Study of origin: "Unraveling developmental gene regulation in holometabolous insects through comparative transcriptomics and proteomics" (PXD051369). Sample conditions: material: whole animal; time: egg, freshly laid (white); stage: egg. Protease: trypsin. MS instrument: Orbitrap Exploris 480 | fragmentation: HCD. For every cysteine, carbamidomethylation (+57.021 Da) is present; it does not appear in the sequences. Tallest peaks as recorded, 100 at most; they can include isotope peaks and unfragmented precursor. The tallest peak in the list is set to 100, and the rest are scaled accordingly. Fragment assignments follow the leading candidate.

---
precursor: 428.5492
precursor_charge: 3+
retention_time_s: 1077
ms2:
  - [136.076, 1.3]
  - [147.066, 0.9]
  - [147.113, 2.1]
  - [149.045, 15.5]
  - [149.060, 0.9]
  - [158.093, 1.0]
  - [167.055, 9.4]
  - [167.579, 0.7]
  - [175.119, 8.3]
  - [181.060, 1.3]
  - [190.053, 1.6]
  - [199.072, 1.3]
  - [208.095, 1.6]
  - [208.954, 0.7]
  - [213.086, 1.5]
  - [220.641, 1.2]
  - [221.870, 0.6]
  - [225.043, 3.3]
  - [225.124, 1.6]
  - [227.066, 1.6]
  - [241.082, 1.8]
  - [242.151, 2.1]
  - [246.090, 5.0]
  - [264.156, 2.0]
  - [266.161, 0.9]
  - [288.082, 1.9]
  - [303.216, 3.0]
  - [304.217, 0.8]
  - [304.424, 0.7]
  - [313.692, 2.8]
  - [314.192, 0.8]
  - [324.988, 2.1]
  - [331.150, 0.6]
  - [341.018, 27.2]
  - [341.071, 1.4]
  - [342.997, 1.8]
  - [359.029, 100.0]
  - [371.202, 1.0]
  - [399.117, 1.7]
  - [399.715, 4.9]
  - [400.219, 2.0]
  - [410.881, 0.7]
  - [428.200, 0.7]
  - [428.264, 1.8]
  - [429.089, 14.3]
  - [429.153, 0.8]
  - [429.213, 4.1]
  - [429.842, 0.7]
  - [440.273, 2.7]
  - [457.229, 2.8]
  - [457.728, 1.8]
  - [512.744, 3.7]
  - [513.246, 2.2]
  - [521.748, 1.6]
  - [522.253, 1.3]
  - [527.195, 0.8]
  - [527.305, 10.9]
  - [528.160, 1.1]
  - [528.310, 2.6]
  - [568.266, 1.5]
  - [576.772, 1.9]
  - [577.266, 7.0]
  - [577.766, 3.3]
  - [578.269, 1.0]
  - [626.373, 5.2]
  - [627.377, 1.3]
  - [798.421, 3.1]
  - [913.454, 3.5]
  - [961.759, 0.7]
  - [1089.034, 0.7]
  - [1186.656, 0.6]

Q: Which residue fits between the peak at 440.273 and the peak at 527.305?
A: Observed difference: 87.032. Matching residue: serine (S). Residue mass: 87.032.

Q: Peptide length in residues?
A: Peptide length = 11 residues.

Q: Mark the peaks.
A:
ion	m/z
y1 +R	175.119
y2 +K	303.216
y3 +H	440.273
y3^2	220.641
y4 +S	527.305
y4^2	264.156
y5 +V	626.373
y5^2	313.692
y6^2 +D	371.202
y7 +G	798.421
y7^2	399.715
y8 +D	913.454
y8^2	457.229
y9^2 +E	521.748
b2 +LQ	242.151
y1-NH3	158.093
y9-H2O^2	512.744
y10-H2O^2	576.772
y10-NH3^2	577.266
b2-NH3	225.124
int DGD	288.082
y2 M+1	304.217
y5^2 M+1	314.192
y7^2 M+1	400.219
y8^2 M+1	457.728
y9-H2O^2 M+1	513.246
y9^2 M+1	522.253
y4 M+1	528.310
y10-NH3^2 M+1	577.766
y10-NH3^2 M+2	578.269
y5 M+1	627.377

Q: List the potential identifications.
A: LQEDGDVSHKR
Conf.: high